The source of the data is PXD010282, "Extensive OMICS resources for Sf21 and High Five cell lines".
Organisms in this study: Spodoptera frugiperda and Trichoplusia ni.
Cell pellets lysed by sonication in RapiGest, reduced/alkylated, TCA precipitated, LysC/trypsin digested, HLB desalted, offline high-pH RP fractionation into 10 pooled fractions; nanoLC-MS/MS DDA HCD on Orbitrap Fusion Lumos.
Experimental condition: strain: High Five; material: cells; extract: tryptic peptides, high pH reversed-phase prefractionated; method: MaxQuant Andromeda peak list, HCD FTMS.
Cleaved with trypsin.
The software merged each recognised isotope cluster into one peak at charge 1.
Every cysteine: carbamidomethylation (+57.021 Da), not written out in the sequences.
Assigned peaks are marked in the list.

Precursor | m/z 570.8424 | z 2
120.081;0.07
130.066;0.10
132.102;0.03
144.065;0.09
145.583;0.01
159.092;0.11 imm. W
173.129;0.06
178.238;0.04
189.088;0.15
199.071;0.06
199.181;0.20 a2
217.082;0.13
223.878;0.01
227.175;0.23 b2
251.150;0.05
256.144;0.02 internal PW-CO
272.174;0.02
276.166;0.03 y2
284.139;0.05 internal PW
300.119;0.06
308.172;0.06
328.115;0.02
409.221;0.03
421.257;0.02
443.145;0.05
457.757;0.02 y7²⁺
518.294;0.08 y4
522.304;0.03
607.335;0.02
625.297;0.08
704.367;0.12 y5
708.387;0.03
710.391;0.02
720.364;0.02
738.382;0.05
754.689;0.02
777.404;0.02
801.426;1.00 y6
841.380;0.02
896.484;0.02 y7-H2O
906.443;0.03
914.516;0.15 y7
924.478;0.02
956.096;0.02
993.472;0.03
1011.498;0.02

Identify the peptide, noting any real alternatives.
1) LLLPWLETR (confidence 99%)